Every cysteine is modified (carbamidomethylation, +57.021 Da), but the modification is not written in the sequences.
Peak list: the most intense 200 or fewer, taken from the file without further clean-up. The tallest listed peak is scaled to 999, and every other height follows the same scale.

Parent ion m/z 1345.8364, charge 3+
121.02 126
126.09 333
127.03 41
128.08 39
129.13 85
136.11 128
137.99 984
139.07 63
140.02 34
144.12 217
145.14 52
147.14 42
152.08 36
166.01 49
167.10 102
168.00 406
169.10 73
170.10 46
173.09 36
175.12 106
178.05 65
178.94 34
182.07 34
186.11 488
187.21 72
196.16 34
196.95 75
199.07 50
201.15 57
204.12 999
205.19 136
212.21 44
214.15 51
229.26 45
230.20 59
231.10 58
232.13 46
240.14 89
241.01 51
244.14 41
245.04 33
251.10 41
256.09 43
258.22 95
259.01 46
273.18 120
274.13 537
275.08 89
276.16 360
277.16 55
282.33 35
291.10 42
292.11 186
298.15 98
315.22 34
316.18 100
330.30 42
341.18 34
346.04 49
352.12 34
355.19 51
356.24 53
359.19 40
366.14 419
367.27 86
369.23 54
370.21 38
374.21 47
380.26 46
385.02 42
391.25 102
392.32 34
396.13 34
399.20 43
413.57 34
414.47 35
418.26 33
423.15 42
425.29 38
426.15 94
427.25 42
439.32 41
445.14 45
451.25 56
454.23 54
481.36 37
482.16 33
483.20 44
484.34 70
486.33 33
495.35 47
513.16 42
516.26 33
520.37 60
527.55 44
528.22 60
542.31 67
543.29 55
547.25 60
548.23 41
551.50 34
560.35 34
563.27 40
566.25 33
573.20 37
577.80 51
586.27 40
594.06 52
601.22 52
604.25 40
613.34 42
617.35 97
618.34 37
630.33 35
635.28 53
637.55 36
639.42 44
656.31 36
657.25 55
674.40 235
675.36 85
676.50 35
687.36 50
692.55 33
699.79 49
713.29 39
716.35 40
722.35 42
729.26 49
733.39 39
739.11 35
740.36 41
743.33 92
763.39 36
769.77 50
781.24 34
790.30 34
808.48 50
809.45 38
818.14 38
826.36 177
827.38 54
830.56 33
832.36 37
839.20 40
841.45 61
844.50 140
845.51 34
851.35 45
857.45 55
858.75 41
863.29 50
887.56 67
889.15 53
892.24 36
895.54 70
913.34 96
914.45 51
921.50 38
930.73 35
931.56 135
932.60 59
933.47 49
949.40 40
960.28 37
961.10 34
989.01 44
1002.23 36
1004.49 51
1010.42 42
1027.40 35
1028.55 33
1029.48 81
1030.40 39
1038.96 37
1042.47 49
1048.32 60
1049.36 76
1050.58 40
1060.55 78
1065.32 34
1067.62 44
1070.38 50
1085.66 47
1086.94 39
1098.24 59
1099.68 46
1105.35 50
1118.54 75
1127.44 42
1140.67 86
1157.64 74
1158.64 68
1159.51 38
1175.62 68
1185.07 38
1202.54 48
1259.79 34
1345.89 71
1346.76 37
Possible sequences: no confident match

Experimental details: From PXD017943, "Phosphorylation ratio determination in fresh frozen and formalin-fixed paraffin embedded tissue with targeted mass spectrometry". The sample originates from Homo sapiens. Sample conditions: material: fresh frozen brain tissue; clinical group: normal brain. Measured on Orbitrap Fusion Lumos. Expect fragment mass errors of up to 0.5 m/z.